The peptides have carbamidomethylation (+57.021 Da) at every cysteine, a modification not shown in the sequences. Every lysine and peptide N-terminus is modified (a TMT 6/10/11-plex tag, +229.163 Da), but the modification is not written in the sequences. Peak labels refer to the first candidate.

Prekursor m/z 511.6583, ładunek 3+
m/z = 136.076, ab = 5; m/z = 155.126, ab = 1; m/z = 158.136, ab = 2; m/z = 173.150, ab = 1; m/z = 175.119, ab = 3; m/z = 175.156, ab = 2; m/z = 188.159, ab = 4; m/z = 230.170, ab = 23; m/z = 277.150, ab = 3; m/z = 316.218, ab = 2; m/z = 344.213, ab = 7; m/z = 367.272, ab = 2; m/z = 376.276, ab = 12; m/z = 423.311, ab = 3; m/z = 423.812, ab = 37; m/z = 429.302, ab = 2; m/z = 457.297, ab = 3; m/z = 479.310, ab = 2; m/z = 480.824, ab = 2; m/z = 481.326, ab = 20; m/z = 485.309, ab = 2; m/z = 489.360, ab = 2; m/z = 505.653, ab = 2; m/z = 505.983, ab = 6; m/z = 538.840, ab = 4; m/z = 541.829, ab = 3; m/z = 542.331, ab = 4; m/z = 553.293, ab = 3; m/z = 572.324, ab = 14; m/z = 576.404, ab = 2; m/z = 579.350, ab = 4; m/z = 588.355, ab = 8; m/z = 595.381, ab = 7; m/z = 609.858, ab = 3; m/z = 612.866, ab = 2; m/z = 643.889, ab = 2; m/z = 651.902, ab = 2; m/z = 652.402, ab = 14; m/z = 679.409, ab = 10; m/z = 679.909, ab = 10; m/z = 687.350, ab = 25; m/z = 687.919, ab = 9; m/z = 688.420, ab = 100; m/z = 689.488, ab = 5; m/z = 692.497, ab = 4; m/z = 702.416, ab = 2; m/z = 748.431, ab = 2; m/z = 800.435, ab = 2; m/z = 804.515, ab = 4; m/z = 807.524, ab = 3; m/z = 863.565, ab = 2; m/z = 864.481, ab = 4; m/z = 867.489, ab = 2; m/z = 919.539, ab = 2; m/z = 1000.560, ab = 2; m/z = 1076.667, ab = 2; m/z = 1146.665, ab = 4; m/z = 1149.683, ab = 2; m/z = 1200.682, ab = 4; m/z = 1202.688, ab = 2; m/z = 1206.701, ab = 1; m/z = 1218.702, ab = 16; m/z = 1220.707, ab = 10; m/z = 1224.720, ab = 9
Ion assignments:
* 376.276 = y1 +K
* 367.272 = y2++ +K
* 423.812 = y3++ +L
* 481.326 = y4++ +D
* 1076.667 = y5 +D
* 538.840 = y5++
* 457.297 = b2 +IN
* 572.324 = b3 +D
* 687.350 = b4 +D
* 800.435 = b5 +L
* 579.350 = b6++ +K
* 429.302 = a2
* 505.653 = precursor-H2O+++
* 505.983 = precursor-NH3+++
* 230.170 = cleaved tag
Call: INDDLKK - 90%; or NIDDLKK - 10%
These differ by one swap of neighbours.
PTMs: only the fixed ones
Molecular formula: C60[13C]12H124N13[15N]3O19
Calculated monoisotopic mass: 1531.9542 Da
Error: -0.8 ppm
Explained intensity: 35%
Cleavages seen: 5 of 6
Protein: NADH dehydrogenase [ubiquinone] iron-sulfur protein 4, mitochondrial (NDUFS4, A0ABI7XQT1)
Precursor neutral mass: 1531.953 Da

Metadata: The sample was sourced from Felis catus. Conditions of this sample: material: kidney medulla. Proteolytic enzyme: trypsin. The instrument in this experiment was Orbitrap Fusion Lumos.